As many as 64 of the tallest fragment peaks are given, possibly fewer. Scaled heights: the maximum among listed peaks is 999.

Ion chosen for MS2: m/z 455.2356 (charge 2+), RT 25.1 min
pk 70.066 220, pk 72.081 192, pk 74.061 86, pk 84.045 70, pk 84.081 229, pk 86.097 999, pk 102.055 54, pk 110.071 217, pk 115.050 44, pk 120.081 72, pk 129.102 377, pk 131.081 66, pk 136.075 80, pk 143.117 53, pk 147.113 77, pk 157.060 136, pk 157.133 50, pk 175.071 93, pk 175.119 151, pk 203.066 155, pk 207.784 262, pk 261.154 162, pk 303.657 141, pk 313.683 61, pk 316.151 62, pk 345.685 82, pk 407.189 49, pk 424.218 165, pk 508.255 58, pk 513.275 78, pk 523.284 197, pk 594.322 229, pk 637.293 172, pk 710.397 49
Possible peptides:
1. SDLAVYNK - near certain, 99%
PTMs: none; Monoisotopic mass: 908.4603 Da; Error: -4.1 ppm; Share of listed intensity explained: 59%; Observed mass: 908.457 Da
Marked peaks:
  72.081 imm. V
  84.081 imm. K-17
  86.097 imm. L/I
  129.102 y_1-18
  136.075 imm. Y
  147.113 y_1
  175.071 a_2
  203.066 b_2
  261.154 y_2
  316.151 b_3
  407.189 y_3-17
  424.218 y_3
  523.284 y_4
  594.322 y_5

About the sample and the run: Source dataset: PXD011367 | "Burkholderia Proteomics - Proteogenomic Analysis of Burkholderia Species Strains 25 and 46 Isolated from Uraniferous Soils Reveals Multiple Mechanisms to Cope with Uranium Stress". The sample originates from Burkholderia sp. H5.7(2011). Two Burkholderia strains isolated from uranium-contaminated soil were grown in microcosms with or without uranyl nitrate to study how they cope with uranium stress. Cell proteomes from treated and untreated cultures at day 1, the time of maximum uranium depletion, were compared by label-free shotgun proteomics alongside genome sequencing. Recorded for this sample: strain: SRS-46; genome: SAMN08567954; material: cells; treatment: untreated (no uranium); dose: 0 µM uranium; time: 1 day; medium: 4 M medium with 0.04% yeast extract. Protease used: trypsin. For these measurements the instrument was Q Exactive.